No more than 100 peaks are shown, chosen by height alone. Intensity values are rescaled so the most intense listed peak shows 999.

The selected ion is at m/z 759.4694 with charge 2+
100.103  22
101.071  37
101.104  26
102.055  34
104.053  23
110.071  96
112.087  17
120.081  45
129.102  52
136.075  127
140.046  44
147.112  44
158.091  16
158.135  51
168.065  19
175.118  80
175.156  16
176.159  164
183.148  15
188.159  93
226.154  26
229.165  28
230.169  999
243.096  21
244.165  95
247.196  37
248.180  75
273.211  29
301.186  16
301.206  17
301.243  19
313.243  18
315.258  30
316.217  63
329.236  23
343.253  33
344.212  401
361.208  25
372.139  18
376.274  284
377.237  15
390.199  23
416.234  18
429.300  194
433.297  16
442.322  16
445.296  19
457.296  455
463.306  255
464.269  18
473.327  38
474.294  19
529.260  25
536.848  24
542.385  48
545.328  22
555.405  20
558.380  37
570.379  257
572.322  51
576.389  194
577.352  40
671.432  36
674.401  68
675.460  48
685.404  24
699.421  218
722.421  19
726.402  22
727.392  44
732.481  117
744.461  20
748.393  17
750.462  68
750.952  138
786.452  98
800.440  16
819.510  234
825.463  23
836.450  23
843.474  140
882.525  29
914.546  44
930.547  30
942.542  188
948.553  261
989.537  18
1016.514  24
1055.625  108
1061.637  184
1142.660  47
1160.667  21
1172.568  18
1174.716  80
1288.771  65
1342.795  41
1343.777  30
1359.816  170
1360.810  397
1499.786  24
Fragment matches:
376.27  y1 +K(+229.16)
463.31  y2 +S
576.39  y3 +L
675.46  y4 +V
732.48  y5 +G
819.51  y6 +S
948.55  y7 +E
1061.64  y8 +I
1174.72  y9 +L
344.21  b1 +(+229.16)-N
457.30  b2 +L
570.38  b3 +I
699.42  b4 +E
786.45  b5 +S
843.47  b6 +G
942.54  b7 +V
1055.63  b8 +L
1142.66  b9 +S
445.30  y2-H2O
558.38  y3-H2O
930.55  y7-H2O
825.46  b6-H2O
316.22  a1
429.30  a2
542.39  a3
914.55  a7
750.46  p-H2O(2+)
750.95  p-NH3(2+)
102.06  imm(E)
230.17  tag ion
Possible sequences:
* (+229.16)-NLIESGVLSK(+229.16) (prob. 99%)
PTMs: a TMT 6/10/11-plex tag on the N-terminus and a TMT 6/10/11-plex tag on K10 | Elemental formula: C62[13C]8H122N14[15N]2O20 | Calculated mass: 1516.9230 Da | Precursor error: +0.8 ppm | Share of listed intensity explained: 64% | Bonds covered: 9 of 9 | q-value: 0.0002 | Species: Nematostella vectensis | Neutral mass: 1516.924 Da | Residues whose order the peaks leave open: none

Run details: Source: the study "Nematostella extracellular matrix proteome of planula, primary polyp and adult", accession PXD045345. The sample was obtained from Nematostella vectensis. Experimental condition: material: decellularized mesoglea (extracellular matrix). The peptides come from proteins digested with trypsin. The instrument was Q Exactive.